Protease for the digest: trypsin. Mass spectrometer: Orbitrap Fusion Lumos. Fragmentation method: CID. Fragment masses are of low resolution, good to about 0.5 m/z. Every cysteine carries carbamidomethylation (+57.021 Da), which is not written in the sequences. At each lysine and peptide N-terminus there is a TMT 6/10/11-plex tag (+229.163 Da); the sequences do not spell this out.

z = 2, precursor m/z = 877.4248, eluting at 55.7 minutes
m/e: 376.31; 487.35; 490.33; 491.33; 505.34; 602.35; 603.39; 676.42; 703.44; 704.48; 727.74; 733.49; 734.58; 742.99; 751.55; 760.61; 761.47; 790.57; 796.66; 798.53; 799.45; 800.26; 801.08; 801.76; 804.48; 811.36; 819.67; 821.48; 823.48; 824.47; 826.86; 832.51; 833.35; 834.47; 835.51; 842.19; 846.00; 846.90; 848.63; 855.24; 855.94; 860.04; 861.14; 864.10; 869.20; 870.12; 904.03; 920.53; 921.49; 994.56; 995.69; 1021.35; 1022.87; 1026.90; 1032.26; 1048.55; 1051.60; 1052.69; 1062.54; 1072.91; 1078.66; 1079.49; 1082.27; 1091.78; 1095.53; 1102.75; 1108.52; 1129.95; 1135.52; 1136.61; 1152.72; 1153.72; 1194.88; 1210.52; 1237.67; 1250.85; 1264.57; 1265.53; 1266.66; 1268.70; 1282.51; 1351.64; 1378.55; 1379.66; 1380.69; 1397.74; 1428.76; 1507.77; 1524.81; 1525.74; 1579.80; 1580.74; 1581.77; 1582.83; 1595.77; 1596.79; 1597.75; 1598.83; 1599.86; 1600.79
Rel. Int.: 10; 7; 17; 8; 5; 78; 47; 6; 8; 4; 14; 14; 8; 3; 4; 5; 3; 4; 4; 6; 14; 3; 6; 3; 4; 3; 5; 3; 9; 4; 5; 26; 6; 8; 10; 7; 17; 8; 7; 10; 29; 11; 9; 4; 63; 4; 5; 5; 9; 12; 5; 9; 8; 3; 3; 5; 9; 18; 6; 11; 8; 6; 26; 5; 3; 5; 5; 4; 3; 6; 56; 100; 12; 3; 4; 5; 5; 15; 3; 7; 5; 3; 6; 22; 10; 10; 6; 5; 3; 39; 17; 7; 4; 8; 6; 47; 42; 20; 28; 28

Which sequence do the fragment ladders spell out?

Since the precursor at m/z 877.4248 has charge 2+, its neutral mass is 1752.835 Da.

Starting from water plus a proton (19.018), the y series reads from the C-terminus:
y1 376.31: +357.29 = K(+229.16)
y2 490.33: +114.02 = N
y3 676.42: +186.09 = W
y4 733.49: +57.07 = G
y5 834.47: +100.98 = T
y6 994.56: +160.09 = C(+57.02)
y7 1051.60: +57.04 = G
y8 1152.72: +101.12 = T
How far from the last y ion to MH+? 601.12 = tentatively W + W, after taking off the terminal +229.16

b ladder as read from the N-terminus, with a proton (1.007) as the base:
b2 487.35: +486.34 = a gap that may be A + W, or C(+57.02) + P, or E + Q, or R + T, after taking off the terminal +229.16 (this step gives no order)
b3 602.35: +115.00 = D
b4 703.44: +101.09 = T
b6 920.53: +217.09 = a gap that may be C(+57.02) + G (this step gives no order)
b7 1021.35: +100.82 = T
b9 1264.57: +243.22 = a gap that may be D + Q, or E + N, or G + W, or R + S (this step gives no order)
b10 1378.55: +113.98 = N
MH+ less water exceeds the last b ion by 357.28, corresponding to K(+229.16)

The steps fix [gap 486.34]DTGCTGWNK, where a mass stands for residues that they leave open.

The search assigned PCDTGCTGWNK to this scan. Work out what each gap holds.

The gap of 486.34 is (tmt)-PC(cam), calculated 486.246.
The peptide's calculated mass is 1752.833 Da.

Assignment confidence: secure, 99%
Ions assigned:
| m/z | ion |
|---|---|
| 376.31 | y1+ |
| 487.35 | b2+ |
| 490.33 | y2+ |
| 491.33 | y2+ 13C |
| 602.35 | b3+ |
| 676.42 | y3+ |
| 703.44 | b4+ |
| 704.48 | b4+ 13C |
| 733.49 | y4+ |
| 734.58 | y4+ 13C |
| 834.47 | y5+ |
| 920.53 | b6+ |
| 994.56 | y6+ |
| 995.69 | y6+ 13C |
| 1021.35 | b7+ |
| 1051.60 | y7+ |
| 1135.52 | y8-NH3+ |
| 1152.72 | y8+ |
| 1264.57 | b9+ |
| 1378.55 | b10+ |